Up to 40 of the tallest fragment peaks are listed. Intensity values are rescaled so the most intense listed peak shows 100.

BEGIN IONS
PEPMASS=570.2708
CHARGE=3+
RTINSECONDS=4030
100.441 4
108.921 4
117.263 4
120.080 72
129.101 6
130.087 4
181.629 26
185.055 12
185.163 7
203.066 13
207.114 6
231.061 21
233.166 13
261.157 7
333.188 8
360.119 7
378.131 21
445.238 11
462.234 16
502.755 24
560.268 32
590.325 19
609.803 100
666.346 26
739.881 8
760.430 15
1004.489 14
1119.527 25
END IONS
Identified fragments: 609.803 y11(2+), 120.080 imm F, 560.268 y10(2+), 666.346 y12(2+), 1119.527 y10, 502.755 y9(2+), 378.131 b3, 231.061 b2, 590.325 y5, 462.234 y4, 760.430 y7, 1004.489 y9, 203.066 a2, 445.238 y8(2+), 333.188 y3, 739.881 y13(2+), 360.119 b3-18
Best match: DDFIVDDEGLKETGR
Posterior probability: 99%
PTMs: none | Molecular formula: C72H113N19O29 | Precursor mass error: -2.7 ppm | Backbone bonds with an ion: 10 of 14 | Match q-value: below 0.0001 | Precursor neutral mass: 1707.791 Da | Order not shown by the fragments: G9-L10, T13-R15

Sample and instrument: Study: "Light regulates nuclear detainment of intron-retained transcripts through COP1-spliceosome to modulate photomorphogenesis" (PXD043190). Organism of origin: Arabidopsis thaliana. The sample: genotype: DCS1 overexpression (YFP tag); treatment: immunoprecipitation bait DCS1 (YFP tag). Proteolysis: trypsin. Mass spectrometer Orbitrap Fusion, fragmentation HCD.